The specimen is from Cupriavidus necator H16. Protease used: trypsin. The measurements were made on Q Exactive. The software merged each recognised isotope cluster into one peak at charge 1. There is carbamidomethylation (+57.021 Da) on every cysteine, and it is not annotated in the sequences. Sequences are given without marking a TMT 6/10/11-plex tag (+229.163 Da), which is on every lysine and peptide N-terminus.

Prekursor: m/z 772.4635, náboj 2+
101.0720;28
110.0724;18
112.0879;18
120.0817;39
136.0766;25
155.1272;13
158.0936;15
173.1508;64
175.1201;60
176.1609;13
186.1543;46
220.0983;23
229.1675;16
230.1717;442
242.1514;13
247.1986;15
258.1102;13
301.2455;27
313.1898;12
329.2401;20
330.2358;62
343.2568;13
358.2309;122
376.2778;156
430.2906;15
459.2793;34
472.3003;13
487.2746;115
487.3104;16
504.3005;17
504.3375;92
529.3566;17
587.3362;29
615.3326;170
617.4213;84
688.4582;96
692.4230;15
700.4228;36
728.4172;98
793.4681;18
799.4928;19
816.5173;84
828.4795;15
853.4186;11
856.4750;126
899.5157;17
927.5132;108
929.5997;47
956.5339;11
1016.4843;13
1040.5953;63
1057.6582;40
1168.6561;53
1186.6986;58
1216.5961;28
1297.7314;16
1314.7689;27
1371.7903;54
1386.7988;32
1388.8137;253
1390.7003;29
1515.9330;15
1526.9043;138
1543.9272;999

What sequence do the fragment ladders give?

The precursor sits at m/z 772.4635 with charge 2+, so the neutral mass is 1542.912 Da.

y-ion series, C-terminus onward, starting at 19.018 (water plus a proton):
y1 376.2778: +357.2600 = K(+229.16)
y2 504.3375: +128.0597 = Q
y3 617.4213: +113.0838 = L/I
y4 688.4582: +71.0369 = A
y5 816.5173: +128.0591 = Q
y6 929.5997: +113.0824 = L/I
y7 1057.6582: +128.0585 = Q
y8 1186.6986: +129.0404 = E
Spacing between the final y ion and MH+: 357.22 = Q with the terminal +229.16

Stepping through the b ions from the N-terminus, beginning from a proton (1.007):
b1 358.2309: +357.2236 = Q with the terminal +229.16
b2 487.2746: +129.0437 = E
b3 615.3326: +128.0580 = Q
b4 728.4172: +113.0846 = L/I
b5 856.4750: +128.0578 = Q
b6 927.5132: +71.0382 = A
b7 1040.5953: +113.0821 = L/I
b8 1168.6561: +128.0608 = Q
From the end of the b ladder to the whole peptide (MH+, less water): 357.25 = K(+229.16)

The matching sequence is QEQIQALQK, which has a calculated mass of 1542.914 Da. The mass differences alone cannot distinguish L from I.

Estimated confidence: firm
Peak labels: 1543.93: p; 230.17: intact tag; 615.33: b_3; 376.28: y_1; 856.48: b_5; 358.23: b_1; 487.27: b_2; 927.51: b_6; 728.42: b_4; 688.46: y_4; 504.34: y_2; 617.42: y_3; 816.52: y_5; 1040.60: b_7; 330.24: a_1; 1186.70: y_8; 1168.66: b_8; 929.60: y_6; 1057.66: y_7; 700.42: a_4; 459.28: a_2; 587.34: a_3; 101.07: imm Q; 799.49: y_5-NH3; 899.52: a_6; 487.31: y_2-NH3; 828.48: a_5; 313.19: IQA internal